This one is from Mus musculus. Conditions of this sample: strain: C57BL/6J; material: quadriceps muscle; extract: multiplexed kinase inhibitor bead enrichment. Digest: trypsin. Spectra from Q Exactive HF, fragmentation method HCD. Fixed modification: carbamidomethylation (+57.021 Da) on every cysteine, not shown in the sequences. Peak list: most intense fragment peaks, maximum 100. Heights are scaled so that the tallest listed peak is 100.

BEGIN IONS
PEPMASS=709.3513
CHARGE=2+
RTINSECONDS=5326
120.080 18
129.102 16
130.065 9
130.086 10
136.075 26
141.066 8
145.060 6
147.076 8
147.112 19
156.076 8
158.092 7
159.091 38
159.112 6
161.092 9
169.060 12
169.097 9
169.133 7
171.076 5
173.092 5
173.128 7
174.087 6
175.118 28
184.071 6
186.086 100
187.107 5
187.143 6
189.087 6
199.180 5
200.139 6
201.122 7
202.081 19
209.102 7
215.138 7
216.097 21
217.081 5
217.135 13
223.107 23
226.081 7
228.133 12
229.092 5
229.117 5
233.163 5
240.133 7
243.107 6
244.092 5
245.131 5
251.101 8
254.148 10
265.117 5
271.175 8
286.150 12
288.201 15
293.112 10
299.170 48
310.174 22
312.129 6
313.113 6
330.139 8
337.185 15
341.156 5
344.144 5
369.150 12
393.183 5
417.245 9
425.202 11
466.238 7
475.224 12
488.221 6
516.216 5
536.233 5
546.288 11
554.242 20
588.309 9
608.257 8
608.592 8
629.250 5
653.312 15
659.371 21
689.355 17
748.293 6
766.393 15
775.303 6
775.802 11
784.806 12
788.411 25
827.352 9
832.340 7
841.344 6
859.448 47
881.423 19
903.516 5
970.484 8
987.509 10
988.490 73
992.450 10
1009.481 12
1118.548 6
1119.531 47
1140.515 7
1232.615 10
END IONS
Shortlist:
1) ANLMQ[Deamidated]AEIEELR (confidence 99%)
PTMs: deamidation on Q5 | Precursor error: -2.7 ppm | Bond coverage: 10 of 11 | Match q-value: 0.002 | Neutral mass: 1416.688 Da
Peak assignments:
175.118 y1
288.201 y2
417.245 y3
546.288 y4
659.371 y5
788.411 y6
859.448 y7
988.490 y8
1119.531 y9
1232.615 y10
186.086 b2
299.170 b3
970.484 y8-H2O
169.060 b2-NH3
158.092 a2
271.175 a3